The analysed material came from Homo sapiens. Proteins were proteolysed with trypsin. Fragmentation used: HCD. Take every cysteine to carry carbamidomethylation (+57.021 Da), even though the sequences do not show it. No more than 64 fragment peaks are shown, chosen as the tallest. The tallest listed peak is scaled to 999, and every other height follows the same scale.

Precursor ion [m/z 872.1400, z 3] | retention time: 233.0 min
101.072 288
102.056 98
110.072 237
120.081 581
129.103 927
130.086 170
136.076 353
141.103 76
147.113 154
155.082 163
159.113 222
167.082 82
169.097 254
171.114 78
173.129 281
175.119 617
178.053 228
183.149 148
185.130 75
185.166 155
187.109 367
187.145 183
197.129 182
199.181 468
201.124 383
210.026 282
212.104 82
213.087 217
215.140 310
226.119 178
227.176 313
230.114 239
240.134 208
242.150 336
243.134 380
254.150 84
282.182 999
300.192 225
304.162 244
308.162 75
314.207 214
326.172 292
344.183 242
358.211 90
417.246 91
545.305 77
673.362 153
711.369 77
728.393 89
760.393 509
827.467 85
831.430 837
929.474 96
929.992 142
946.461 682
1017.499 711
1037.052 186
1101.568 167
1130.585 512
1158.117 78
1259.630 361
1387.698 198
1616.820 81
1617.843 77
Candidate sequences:
* VSLLETLLQ(+0.98)TQKELADASQQLER	0.75
* VSLLETLLQTQ(+0.98)KELADASQQLER	0.20
Species: Homo sapiens | Neutral mass: 2613.398 Da
Matched peaks (best match):
101.072 Q immonium
102.056 E immonium
159.113 a2
169.097 b2-18
173.129 internal SL-28
175.119 y1
185.130 internal LA
187.109 b2
187.145 internal TL-28
197.129 internal TL-18
199.181 internal LL-28
201.124 internal SL
212.104 internal TQ-18
215.140 internal TL
227.176 internal LL
230.114 internal TQ
242.150 internal QL
243.134 internal LE
282.182 b3-18
300.192 b3
304.162 y2
314.207 internal SLL
326.172 internal LET-18
344.183 internal LET
358.211 internal TQK
417.246 y3
545.305 y4
673.362 y5
760.393 y6
831.430 y7
929.992 y16^2
946.461 y8
1017.499 y9
1037.052 y18^2
1101.568 y19^2
1130.585 y10
1158.117 y20^2
1259.630 y11
1616.820 y14